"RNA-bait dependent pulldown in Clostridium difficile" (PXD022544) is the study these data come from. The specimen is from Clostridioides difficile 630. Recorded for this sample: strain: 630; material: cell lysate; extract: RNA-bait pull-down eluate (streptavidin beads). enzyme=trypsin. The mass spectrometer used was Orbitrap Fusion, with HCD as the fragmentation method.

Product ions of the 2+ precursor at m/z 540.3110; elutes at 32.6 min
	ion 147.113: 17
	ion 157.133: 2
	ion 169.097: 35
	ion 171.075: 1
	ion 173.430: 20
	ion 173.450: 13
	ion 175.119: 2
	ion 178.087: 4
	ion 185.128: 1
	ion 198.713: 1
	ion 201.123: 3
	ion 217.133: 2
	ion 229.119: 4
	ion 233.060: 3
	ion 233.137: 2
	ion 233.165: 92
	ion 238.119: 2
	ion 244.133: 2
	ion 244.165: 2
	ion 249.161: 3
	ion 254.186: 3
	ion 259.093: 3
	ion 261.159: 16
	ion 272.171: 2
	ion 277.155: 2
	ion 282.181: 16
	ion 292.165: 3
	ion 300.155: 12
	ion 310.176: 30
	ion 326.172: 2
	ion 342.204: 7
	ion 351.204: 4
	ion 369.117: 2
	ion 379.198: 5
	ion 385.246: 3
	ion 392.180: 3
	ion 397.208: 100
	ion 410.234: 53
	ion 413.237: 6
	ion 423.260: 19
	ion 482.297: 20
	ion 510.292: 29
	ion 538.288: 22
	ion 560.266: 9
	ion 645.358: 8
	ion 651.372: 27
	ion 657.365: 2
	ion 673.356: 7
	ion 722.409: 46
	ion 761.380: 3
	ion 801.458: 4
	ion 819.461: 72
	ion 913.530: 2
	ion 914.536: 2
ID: IFPAIDIYK (very strong)
Molecular formula: C54H82N10O13; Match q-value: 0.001; Protein's organism: Clostridioides difficile; Stretches of unproven order: I1-F2
Fragment matches: 147.113 [y1], 157.133 [AI-CO internal], 169.097 [PA internal], 185.128 [AI internal], 201.123 [ID-CO internal], 229.119 [ID internal], 233.165 [a2], 249.161 [IY-CO internal], 261.159 [b2], 277.155 [IY internal], 282.181 [PAI internal], 292.165 [y2-H2O], 300.155 [AID internal], 310.176 [y2], 342.204 [IDI internal], 392.180 [DIY internal], 397.208 [PAID internal], 410.234 [y7++], 413.237 [AIDI internal], 423.260 [y3], 510.292 [PAIDI internal], 538.288 [y4], 651.372 [y5], 657.365 [b6], 673.356 [PAIDIY internal], 722.409 [y6], 801.458 [y7-H2O], 819.461 [y7]